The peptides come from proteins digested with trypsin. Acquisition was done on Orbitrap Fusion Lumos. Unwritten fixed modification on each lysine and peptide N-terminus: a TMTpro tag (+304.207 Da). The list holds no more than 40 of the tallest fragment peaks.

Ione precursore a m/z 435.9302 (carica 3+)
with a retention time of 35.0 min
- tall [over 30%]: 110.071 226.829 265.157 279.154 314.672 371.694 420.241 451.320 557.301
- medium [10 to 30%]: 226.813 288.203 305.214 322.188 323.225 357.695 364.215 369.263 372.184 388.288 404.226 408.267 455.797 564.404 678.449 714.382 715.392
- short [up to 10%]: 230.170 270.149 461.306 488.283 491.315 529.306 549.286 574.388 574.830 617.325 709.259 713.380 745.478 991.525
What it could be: not identified
Precursor neutral mass: 1304.769 Da